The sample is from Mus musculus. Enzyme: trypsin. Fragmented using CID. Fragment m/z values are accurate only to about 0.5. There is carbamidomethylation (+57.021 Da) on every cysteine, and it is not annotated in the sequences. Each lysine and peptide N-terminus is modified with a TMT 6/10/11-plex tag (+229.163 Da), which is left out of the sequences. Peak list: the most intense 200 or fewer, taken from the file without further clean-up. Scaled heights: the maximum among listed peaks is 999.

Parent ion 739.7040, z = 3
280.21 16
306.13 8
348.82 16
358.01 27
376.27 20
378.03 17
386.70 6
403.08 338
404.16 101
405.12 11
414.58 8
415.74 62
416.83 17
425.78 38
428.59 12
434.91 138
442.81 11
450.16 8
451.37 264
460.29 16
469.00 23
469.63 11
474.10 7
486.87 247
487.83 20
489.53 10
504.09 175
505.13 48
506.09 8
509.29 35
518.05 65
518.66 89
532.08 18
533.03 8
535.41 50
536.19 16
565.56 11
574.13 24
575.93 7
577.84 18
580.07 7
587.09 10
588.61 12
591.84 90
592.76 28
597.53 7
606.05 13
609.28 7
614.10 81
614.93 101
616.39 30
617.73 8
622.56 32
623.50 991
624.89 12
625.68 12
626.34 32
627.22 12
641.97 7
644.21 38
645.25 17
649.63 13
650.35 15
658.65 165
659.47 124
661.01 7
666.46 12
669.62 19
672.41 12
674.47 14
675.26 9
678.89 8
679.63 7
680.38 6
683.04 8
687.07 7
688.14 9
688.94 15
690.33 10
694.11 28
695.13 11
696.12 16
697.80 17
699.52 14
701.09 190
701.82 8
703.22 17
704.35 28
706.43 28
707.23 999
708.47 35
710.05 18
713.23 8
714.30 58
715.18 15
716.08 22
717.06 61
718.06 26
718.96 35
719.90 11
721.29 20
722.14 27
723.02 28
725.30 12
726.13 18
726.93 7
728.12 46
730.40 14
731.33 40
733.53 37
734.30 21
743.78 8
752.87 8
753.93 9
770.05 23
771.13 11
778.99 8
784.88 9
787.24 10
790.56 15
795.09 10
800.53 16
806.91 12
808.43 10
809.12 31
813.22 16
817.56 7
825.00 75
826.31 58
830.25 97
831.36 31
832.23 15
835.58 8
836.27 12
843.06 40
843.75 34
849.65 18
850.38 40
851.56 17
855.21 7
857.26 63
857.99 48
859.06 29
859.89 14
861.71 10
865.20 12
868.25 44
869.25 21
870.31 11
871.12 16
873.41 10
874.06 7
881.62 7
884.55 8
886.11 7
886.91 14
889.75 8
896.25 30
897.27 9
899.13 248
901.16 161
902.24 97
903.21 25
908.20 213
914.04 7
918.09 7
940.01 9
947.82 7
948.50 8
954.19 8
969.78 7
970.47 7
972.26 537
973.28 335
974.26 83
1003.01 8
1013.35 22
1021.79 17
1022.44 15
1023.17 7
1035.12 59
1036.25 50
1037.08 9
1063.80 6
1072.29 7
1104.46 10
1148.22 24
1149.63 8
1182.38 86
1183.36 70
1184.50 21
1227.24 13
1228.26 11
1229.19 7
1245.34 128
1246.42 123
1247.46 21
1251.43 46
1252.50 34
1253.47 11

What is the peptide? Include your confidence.
DEWGLAAPIS[Phospho]PGPLTPMR (prob. 99%)

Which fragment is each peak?
m/z 403.08: y3+
m/z 404.16: y3+ M+1
m/z 469.00: y9-H3PO4++
m/z 504.09: y4+
m/z 505.13: y4+ M+1
m/z 518.66: y9++
m/z 574.13: y11-H3PO4++
m/z 591.84: b9++
m/z 614.10: y11-H2O++
m/z 623.50: y11++
m/z 658.65: y12++
m/z 694.11: y13++
m/z 707.23: precursor-H3PO4+++
m/z 714.30: y6+
m/z 715.18: y6+ M+1
m/z 717.06: b4+
m/z 718.06: b4+ M+1
m/z 830.25: b5+
m/z 831.36: b5+ M+1
m/z 857.26: b14++
m/z 868.25: y8+
m/z 869.25: y8+ M+1
m/z 901.16: b6+
m/z 902.24: b6+ M+1
m/z 908.20: b15++
m/z 972.26: b7+
m/z 973.28: b7+ M+1
m/z 1182.38: b9+
m/z 1183.36: b9+ M+1
m/z 1245.34: y11+
m/z 1246.42: y11+ M+1
m/z 1251.43: b10-H3PO4+
m/z 1252.50: b10-H3PO4+ M+1

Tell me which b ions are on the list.
b4, b5, b6, b7, b9, b14 and b15.

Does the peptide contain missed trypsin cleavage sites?
The peptide contains none.

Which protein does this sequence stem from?
Microtubule-associated protein 2 (Map2, P20357), residues 274 to 291.